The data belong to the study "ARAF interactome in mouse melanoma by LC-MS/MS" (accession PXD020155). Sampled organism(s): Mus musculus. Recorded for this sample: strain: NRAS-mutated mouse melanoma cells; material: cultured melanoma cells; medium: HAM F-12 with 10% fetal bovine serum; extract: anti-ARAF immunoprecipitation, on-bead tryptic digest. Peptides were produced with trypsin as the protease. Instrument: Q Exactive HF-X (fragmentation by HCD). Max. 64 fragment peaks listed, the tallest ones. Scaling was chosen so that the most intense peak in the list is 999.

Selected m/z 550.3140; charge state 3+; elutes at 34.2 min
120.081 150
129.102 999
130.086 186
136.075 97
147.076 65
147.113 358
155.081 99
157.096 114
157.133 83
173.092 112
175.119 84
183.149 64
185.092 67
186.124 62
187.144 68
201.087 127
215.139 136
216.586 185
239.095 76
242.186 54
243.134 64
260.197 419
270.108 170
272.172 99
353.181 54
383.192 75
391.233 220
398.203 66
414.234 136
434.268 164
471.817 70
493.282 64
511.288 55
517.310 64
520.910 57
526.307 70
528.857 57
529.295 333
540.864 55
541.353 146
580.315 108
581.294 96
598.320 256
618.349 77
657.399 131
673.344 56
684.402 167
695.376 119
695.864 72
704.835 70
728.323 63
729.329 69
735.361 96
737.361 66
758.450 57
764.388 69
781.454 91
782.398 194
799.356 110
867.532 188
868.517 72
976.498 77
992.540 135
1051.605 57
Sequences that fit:
  KGVEPSPSPIKPGDIK: near certain
PTMs: none
Formula: C74H125N19O23
Error: +0.4 ppm
Intensity explained: 61%
Backbone bonds with an ion: 10 of 15
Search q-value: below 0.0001
Protein: Ubiquitin recognition factor in ER-associated degradation protein 1 (Ufd1, P70362)
Location: 240-255
Taxon: Mus musculus
Neutral mass: 1647.920 Da
Residues the ladder does not order: K1-G2, V3-E4, P9-I10, P12-D14
Interpreted peaks:
  129.102 y1-H2O
  130.086 y1-NH3
  147.113 y1
  155.081 internal PG
  157.096 internal GV
  185.092 internal PS
  186.124 b2
  242.186 y2-H2O
  260.197 y2
  270.108 internal PGD
  383.192 b8-NH3++
  398.203 internal KPGD
  414.234 b4
  434.268 y8++
  493.282 b5-H2O
  511.288 b5
  517.310 y10-H2O++
  526.307 y10++
  529.295 y5
  580.315 b6-H2O
  581.294 b6-NH3
  598.320 b6
  618.349 y12++
  657.399 y6
  695.376 b7
  764.388 b8-H2O
  782.398 b8
  867.532 y8
  992.540 b10
  1051.605 y10